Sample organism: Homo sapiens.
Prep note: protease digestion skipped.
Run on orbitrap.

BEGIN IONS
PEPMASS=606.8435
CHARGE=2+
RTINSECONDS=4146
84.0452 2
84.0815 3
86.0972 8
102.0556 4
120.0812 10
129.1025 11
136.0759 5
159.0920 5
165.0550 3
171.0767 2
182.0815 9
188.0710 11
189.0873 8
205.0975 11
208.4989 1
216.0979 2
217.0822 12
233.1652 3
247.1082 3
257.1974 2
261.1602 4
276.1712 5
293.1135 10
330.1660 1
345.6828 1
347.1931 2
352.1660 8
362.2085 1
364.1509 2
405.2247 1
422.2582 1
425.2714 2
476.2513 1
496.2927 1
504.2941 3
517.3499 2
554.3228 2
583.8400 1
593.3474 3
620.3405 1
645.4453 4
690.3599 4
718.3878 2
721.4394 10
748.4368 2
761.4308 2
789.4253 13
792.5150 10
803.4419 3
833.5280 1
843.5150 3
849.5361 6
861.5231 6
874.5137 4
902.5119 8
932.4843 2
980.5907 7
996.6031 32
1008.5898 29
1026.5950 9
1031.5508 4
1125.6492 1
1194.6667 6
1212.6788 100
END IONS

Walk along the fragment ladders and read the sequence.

Neutral precursor mass: 1211.672 Da, from m/z 606.8435 at charge 2+.

Starting from water plus a proton (19.018), the y series reads from the C-terminus:
y1 205.0975: +186.0797 = W
y2 352.1660: +147.0685 = F
y4 593.3474: +241.1814 = a gap consistent with K + L/I
y5 721.4394: +128.0920 = K
y6 849.5361: +128.0967 = K
y7 996.6031: +147.0670 = F
y8 1125.6492: +129.0461 = E
Intact peptide (MH+) less the final y ion: 87.03 = S

b ions read from the N-terminal end; the starting point is a proton (1.007):
b2 217.0822: +216.0749 = a gap consistent with C + L/I, or D + T, or E + S
b3 364.1509: +147.0687 = F
b5 620.3405: +256.1896 = maybe K + K
b6 748.4368: +128.0963 = K
b7 861.5231: +113.0863 = L/I
b8 1008.5898: +147.0667 = F
Step from the last b ion to MH+ less water: 186.08 = W

The match is SEFKKKLFW (calculated mass 1211.670 Da). Note that the steps do not separate L from I.

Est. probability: 99%
Fragment assignments:
* 1212.6788 = precursor
* 996.6031 = y7
* 1008.5898 = b8
* 217.0822 = b2
* 205.0975 = y1
* 721.4394 = y5
* 120.0812 = F immonium
* 86.0972 = L/I immonium
* 189.0873 = a2
* 352.1660 = y2
* 980.5907 = a8
* 861.5231 = b7
* 849.5361 = y6
* 159.0920 = W immonium
* 102.0556 = E immonium
* 593.3474 = y4
* 843.5150 = b7-H2O
* 84.0815 = K-NH3 immonium
* 554.3228 = y8-H2O^2+
* 517.3499 = internal KKLF
* 748.4368 = b6
* 425.2714 = y6^2+
* 364.1509 = b3
* 84.0452 = E-H2O immonium
* 620.3405 = b5
* 422.2582 = b7-H2O^2+
* 833.5280 = a7
* 1125.6492 = y8